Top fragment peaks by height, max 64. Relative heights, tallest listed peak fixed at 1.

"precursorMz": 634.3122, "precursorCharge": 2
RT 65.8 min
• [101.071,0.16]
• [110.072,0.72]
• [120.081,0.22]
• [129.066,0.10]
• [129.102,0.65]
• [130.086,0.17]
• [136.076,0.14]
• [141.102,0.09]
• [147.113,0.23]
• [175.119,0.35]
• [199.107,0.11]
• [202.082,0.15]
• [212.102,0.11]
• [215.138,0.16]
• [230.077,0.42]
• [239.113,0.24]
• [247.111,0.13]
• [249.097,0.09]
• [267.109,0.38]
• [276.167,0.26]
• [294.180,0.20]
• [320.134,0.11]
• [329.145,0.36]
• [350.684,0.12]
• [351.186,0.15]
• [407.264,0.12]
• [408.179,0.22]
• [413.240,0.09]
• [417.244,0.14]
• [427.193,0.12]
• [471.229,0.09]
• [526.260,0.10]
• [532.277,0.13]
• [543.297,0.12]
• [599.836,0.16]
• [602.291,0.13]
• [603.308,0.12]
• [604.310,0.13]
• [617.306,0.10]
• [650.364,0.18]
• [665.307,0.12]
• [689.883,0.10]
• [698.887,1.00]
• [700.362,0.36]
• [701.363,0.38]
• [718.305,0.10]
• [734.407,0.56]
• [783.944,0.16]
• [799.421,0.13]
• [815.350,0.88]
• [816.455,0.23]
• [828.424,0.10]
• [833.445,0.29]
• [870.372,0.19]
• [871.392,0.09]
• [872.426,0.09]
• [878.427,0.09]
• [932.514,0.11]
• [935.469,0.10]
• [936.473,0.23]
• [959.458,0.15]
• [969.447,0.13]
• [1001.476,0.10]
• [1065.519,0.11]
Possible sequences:
#1 EPLLPPDDDTR 0.65
Neutral mass: 1266.610 Da
Peaks accounted for: y1 = 175.12, a2 = 199.11, y2 = 276.17, y7^2 = 408.18, y6 = 718.31, y7 = 815.35

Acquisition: Sample from Mus musculus. Recorded for this sample: genotype: wild type; material: intestine; extract: integral membrane fraction (carbonate-extracted); time: adult. The peptides come from proteins digested with trypsin.